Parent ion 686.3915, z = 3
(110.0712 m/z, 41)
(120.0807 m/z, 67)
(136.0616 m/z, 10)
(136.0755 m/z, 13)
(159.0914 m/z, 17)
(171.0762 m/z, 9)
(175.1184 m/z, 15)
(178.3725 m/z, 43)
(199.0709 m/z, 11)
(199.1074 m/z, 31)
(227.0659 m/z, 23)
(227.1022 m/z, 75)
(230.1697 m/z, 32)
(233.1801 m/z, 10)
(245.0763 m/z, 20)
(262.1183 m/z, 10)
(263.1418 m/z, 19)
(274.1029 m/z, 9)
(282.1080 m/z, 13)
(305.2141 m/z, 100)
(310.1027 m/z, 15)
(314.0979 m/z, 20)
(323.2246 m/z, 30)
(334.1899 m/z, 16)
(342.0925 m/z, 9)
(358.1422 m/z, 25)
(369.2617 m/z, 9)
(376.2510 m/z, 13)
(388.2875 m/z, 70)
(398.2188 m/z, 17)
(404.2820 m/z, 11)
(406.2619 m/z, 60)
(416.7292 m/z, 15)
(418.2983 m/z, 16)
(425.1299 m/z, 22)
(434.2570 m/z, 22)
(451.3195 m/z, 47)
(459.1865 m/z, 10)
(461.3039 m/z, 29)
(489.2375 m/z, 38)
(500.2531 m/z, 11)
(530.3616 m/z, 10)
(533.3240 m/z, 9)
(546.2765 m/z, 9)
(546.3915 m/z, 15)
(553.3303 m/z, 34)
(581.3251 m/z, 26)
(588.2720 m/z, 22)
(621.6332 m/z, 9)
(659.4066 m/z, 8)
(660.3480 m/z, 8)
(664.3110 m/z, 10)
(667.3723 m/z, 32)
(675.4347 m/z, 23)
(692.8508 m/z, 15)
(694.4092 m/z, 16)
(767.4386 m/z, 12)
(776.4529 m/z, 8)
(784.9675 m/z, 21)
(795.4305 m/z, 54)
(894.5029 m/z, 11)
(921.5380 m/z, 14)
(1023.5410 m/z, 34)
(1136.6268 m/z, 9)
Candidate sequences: {"(+304.21)-TFNQVEIK(+304.21)PEMI": "confident"}
Modified residues: a TMTpro tag on the N-terminus and a TMTpro tag on K8
Elemental formula: C81[13C]14H155N17[15N]4O26S
Precursor error: +0.1 ppm
Cleavages seen: 9 of 11
Protein: Small ribosomal subunit protein uS19 (Rps15, P62843)
Protein positions: 101-112
Protein's organism: Mus musculus
Residues whose order the peaks leave open: P9-E10, M11-I12
Peak annotations:
mz,ion
120.0807,Imm-F
263.1418,y_2+
305.2141,whole tag
358.1422,int(PEM)
406.2619,b_1+
489.2375,y_4+
553.3303,b_2+
659.4066,int(K(+304.21)PE)
667.3723,b_3+
675.4347,int(EIK(+304.21))
767.4386,a_4+
776.4529,b_8-NH3++
784.9675,b_8++
795.4305,b_4+
894.5029,b_5+
921.5380,y_5+
1023.5410,b_6+
1136.6268,b_7+

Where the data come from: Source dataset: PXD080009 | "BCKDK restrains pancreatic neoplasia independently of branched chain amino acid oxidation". The sample derives from Mus musculus. Experimental condition: material: pancreas tissue; extract: phosphopeptide enrichment (Fe-NTA). Digestion protease: trypsin. For these measurements the instrument was Orbitrap Fusion Lumos and fragmentation was done by HCD.